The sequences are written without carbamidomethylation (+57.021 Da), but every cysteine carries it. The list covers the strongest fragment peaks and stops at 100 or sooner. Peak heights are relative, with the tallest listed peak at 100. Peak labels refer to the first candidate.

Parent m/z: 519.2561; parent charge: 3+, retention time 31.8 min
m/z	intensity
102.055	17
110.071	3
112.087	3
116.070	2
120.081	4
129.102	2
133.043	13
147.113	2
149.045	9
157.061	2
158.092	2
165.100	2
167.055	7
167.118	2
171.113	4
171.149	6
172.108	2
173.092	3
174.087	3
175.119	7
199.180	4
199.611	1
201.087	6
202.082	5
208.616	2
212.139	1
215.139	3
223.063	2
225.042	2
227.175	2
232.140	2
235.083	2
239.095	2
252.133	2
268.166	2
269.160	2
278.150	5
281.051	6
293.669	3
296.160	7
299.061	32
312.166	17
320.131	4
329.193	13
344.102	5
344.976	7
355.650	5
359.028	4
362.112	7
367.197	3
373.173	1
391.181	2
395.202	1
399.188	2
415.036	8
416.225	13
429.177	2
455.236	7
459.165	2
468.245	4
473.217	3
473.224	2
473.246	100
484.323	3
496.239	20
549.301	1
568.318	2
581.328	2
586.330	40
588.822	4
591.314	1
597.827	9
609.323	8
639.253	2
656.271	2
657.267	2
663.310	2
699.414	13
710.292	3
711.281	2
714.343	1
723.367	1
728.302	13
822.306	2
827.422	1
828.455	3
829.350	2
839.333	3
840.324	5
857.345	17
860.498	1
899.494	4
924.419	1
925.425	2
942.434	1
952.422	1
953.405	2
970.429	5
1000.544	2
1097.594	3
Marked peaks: {"imm. E": 102.055, "imm. R-NH3": 112.087, "imm. C(cam)": 133.043, "y1-NH3": 158.092, "y3++": 165.100, "internal LG": 171.113, "internal TA": 173.092, "a2": 174.087, "y1": 175.119, "internal LL-CO": 199.180, "y4-H2O++": 199.611, "internal AE": 201.087, "b2": 202.082, "y4++": 208.616, "internal LL": 227.175, "y2": 232.140, "internal PPT-H2O": 278.150, "y6++": 293.669, "internal PPT": 296.160, "y3-NH3": 312.166, "y3": 329.193, "b3-H2O": 344.102, "b3": 362.112, "internal PPTA": 367.197, "internal PTAE": 399.188, "y4": 416.225, "y5-H2O": 455.236, "b4": 459.165, "y5": 473.246, "internal PPTAE": 496.239, "y11++": 549.301, "y6-H2O": 568.318, "y6": 586.330, "y12-H2O++": 588.822, "y12++": 597.827, "internal PPTAEL": 609.323, "b6-H2O": 639.253, "b6": 657.267, "y7": 699.414, "b7-H2O": 710.292, "b7-NH3": 711.281, "b7": 728.302, "y8": 828.455, "a8": 829.350, "b8-H2O": 839.333, "b8-NH3": 840.324, "b8": 857.345, "y9": 899.494, "a9": 942.434, "b9-H2O": 952.422, "b9-NH3": 953.405, "b9": 970.429, "y10": 1000.544, "y11": 1097.594}
Peptide call: NSCPPTAELLGSPGR, very high, 99%
Modified residues: only the fixed ones; Monoisotopic mass: 1554.7460 Da; Mass error: +0.3 ppm; Explained intensity: 73%; From protein: Glutathione peroxidase 3 (Gpx3, P46412); Species: Mus musculus

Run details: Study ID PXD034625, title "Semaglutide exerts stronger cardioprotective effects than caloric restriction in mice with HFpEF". Origin (species): Mus musculus. The digesting enzyme was trypsin. Fragmentation by HCD.